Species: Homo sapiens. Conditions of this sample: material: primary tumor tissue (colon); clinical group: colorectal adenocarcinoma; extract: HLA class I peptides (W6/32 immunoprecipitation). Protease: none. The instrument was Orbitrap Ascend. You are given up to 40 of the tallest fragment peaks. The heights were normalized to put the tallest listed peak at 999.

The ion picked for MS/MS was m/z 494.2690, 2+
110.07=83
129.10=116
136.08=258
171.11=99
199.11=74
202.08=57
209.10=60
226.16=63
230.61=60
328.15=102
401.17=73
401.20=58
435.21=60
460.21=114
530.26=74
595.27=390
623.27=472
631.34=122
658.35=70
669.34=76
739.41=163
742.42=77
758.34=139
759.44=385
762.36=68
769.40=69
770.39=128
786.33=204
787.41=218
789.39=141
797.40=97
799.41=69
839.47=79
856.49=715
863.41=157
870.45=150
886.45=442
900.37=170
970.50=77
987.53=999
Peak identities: 631.34 y6, 759.44 y7, 856.49 y8, 799.41 b7, 870.45 b8, 171.11 y2-H2O, 839.47 y8-NH3, 987.53 precursor
Best candidate: MPKAEKNAV
Assignment confidence: very high
Elemental formula: C42H74N12O13S | Error: +1.6 ppm | Intensity explained: 37% | Protein: Inosine triphosphate pyrophosphatase (ITPA, Q9BY32) | Position in protein: 167-175 | Taxon: Homo sapiens | Observed mass: 986.523 Da | Stretches of unproven order: A4-N7